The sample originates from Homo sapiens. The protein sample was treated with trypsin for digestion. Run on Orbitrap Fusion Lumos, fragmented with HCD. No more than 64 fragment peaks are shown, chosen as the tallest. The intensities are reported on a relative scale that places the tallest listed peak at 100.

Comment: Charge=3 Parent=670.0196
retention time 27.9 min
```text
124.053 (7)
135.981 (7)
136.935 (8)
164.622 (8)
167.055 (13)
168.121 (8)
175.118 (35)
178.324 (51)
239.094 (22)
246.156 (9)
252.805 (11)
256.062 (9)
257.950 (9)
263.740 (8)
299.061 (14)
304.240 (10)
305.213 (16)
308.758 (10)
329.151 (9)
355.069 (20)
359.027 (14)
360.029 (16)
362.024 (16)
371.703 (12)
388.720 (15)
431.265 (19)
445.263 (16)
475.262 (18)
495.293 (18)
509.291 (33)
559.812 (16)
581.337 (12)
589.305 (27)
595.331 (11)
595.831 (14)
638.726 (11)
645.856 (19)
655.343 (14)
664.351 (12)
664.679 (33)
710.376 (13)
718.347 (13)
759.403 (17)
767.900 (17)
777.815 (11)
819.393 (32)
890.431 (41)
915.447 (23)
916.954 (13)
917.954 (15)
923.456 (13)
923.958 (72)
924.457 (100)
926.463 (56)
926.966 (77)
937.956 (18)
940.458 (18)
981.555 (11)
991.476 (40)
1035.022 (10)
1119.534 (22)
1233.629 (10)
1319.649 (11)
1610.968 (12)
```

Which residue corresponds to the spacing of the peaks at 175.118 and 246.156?
Observed 71.038, residue mass 71.037, matched to alanine (A).

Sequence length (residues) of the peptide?
Its length is 15 residues.

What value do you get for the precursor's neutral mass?
In daltons, 2007.037, from (m/z − 1.00728) × 3.

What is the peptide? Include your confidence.
[TMTpro]-RNNSLQTATENTQAR (99%)

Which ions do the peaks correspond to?
m/z 175.118: y1
m/z 246.156: y2
m/z 305.213: tag ion
m/z 388.720: b4++
m/z 445.263: b5++
m/z 475.262: y4
m/z 509.291: b6++
m/z 559.812: b7++
m/z 589.305: y5
m/z 595.331: b8++
m/z 595.831: b8++ 13C
m/z 645.856: b9++
m/z 664.351: p-NH3+++
m/z 710.376: b10++
m/z 718.347: y6
m/z 759.403: b4-NH3
m/z 819.393: y7
m/z 890.431: y8
m/z 991.476: y9
m/z 1119.534: y10
m/z 1319.649: y12